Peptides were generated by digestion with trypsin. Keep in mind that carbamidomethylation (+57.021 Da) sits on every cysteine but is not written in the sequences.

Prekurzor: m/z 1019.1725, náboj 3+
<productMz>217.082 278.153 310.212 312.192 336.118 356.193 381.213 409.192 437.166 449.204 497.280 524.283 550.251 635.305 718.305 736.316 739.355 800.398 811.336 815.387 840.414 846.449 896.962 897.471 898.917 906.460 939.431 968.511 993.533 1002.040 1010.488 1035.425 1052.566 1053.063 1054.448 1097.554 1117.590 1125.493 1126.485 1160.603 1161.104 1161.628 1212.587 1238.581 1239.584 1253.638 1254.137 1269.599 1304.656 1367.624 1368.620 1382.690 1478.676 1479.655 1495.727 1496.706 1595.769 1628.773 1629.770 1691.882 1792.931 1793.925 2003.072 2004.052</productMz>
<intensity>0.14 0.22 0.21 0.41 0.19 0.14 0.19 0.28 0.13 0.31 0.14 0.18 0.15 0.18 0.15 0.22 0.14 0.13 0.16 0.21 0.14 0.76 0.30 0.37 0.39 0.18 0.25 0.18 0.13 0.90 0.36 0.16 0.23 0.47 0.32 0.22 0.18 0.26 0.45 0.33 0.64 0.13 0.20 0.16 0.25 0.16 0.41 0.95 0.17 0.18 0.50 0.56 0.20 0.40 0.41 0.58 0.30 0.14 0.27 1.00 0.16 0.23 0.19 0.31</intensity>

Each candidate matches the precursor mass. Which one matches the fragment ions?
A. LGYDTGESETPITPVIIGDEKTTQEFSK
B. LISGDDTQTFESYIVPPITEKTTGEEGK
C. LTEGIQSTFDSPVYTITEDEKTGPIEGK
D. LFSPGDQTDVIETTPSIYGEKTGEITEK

Select A (LGYDTGESETPITPVIIGDEKTTQEFSK).

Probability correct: 0.99
Interpreted peaks:
217.082	int. DT
310.212	int. PVI
312.192	int. TPI
336.118	int. GYD
381.213	y3
437.166	int. GYDT
449.204	b4
550.251	b5
635.305	y11++
718.305	b7-H2O
736.316	b7
739.355	y6
840.414	y7
846.449	y15++
896.962	y16++
897.471	y16++ isotope
968.511	y8
993.533	y18-NH3++
1002.040	y18++
1035.425	b10-H2O
1052.566	y19++
1053.063	y19++ isotope
1097.554	y9
1160.603	y21++
1161.104	y21++ isotope
1212.587	y10
1253.638	y23++
1254.137	y23++ isotope
1269.599	y11
1382.690	y12
1691.882	y15
1792.931	y16
1793.925	y16 isotope
2003.072	y18
Another precursor seems to contribute: AGINSVQELADKSEADMMK/2 at m/z 1018.98, with y2 278.153, b4 356.193, y3 409.192, y7 811.336, y8 939.431, y10 1125.493, y11 1238.581, y12 1367.624, b16 1628.773